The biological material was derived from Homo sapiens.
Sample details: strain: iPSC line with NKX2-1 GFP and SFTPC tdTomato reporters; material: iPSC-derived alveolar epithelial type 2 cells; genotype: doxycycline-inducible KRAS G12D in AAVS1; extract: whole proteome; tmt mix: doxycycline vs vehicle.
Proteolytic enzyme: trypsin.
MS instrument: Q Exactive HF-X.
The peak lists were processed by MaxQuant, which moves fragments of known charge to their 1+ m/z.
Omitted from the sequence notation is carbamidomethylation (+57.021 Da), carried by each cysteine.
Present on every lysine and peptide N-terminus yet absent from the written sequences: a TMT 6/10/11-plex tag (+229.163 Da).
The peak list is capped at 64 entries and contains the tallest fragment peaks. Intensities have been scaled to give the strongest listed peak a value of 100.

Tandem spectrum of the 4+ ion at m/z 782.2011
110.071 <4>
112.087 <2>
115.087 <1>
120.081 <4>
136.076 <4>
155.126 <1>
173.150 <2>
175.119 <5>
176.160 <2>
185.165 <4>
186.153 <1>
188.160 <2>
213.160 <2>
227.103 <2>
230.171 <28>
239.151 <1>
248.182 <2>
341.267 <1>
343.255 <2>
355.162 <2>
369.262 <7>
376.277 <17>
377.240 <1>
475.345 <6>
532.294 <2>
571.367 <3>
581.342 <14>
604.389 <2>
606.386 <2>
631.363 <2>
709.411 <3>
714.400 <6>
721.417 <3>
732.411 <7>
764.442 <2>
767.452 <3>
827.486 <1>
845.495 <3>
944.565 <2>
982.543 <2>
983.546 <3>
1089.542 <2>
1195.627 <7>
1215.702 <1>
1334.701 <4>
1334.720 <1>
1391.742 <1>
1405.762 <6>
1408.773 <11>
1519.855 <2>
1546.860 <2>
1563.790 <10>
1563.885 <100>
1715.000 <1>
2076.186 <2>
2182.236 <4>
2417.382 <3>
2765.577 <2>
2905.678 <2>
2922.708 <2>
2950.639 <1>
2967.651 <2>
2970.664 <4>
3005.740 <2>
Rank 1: NSTVTLVPEQIGKLHSELDMVK
Estimated probability: 99%
Other candidates: n/a
Mass error: -0.7 ppm | Protein's organism: Homo sapiens | Residues the ladder does not order: N1-T3, P8-I11, G12-L18
Fragment assignments:
- Imm-H, 110.071
- cleaved tag, 230.171
- y1, 376.277
- y2, 475.345
- b3, 532.294
- y3, 606.386
- b4, 631.363
- b5-H2O, 714.400
- y4, 721.417
- b5, 732.411
- b6-H2O, 827.486
- b6, 845.495
- b7, 944.565
- y11, 1715.000
- y15, 2182.236
- y21-NH3, 2765.577